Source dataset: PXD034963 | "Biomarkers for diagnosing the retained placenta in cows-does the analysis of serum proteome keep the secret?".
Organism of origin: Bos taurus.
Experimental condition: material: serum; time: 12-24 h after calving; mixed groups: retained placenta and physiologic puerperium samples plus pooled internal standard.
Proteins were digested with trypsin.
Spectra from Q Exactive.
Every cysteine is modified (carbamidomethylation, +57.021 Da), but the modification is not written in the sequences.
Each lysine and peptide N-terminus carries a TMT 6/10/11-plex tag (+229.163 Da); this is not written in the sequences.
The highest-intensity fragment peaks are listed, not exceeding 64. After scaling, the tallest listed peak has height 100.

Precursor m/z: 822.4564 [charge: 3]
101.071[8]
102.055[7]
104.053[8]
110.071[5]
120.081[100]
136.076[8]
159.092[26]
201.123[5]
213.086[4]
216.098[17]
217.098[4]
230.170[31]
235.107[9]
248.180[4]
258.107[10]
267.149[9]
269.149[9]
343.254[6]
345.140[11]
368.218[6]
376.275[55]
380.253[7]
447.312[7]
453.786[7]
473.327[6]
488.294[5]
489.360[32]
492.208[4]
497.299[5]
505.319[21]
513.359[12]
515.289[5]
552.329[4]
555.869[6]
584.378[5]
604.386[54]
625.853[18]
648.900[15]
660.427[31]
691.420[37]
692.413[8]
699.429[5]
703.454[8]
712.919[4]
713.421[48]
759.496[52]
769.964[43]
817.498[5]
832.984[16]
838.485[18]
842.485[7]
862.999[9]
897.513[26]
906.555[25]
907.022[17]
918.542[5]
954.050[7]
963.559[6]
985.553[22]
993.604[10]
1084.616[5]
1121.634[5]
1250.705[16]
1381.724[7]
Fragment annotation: y(1) 376.28, y(2) 489.36, y(3) 604.39, y(4) 691.42, y(5) 838.49, y(6) 985.55, y(7) 1084.62, b(1) 343.25, b(3) 513.36, b(4) 660.43, b(5) 759.50, b(6) 906.56, b(7) 993.60, b(9) 1250.71, b(10) 1381.72, internal SQ 216.10, internal FS-H2O 217.10, internal FS 235.11, internal QE 258.11, internal SQE 345.14, internal FSQE 492.21, Q immonium 101.07, E immonium 102.06, M immonium 104.05, F immonium 120.08, cleaved tag 230.17
Candidate sequences:
#1 LGLFVFSQEMVFFSDLK, confident, 99%
Formula: C113[13C]8H183N21[15N]2O29S
Mass error: -0.3 ppm
Matched intensity: 59%
Backbone bonds with an ion: 14 of 16
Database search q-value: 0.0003
Source protein: Thrombospondin-1 (THBS1, Q28178)
Protein positions: 1148-1164
Organism: Bos taurus
Measured neutral mass: 2464.347 Da